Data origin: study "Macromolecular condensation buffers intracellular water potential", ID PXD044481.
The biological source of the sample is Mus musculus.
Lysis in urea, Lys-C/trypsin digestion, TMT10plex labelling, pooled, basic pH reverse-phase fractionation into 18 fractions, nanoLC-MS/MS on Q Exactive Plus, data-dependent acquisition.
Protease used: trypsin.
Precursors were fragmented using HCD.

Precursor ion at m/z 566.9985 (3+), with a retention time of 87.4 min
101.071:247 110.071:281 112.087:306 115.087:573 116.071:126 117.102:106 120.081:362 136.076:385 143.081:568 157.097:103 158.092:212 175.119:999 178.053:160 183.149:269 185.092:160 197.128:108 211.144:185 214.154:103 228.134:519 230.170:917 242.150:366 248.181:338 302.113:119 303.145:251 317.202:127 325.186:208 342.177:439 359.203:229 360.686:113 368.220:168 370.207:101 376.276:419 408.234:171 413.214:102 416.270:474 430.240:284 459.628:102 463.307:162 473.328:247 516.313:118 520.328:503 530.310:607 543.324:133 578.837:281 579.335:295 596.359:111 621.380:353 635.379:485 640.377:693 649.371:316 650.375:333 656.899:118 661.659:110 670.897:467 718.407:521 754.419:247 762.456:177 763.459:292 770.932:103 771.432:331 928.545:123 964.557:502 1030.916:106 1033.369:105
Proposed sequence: [+229.1629]-SVYRPLNPLAPSR
Probability correct: 99%
Mods: a TMT 6/10/11-plex tag on the N-terminus
Intensity explained: 57%
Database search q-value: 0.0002
Protein match: ERO1-like protein beta (Ero1b, Q8R2E9)
Location: 212-224
Taxon: Mus musculus
Neutral mass: 1697.974 Da
Matched peaks:
ion	m/z
R-NH3 immonium	112.087
Y immonium	136.076
int PS-CO	157.097
y1-NH3	158.092
y1	175.119
int PL-CO	183.149
int PS	185.092
int PL	211.144
int LN	228.134
intact tag	230.170
b1	317.202
int PLN	325.186
y3-NH3	342.177
y3	359.203
b4++	368.220
b5-NH3++	408.234
y4-NH3	413.214
b2	416.270
y4	430.240
b7++	530.310
y5	543.324
b8++	578.837
b3	579.335
b9++	635.379
y6	640.377
b10++	670.897
b4-NH3	718.407
y7	754.419
b6-NH3	928.545
y9	964.557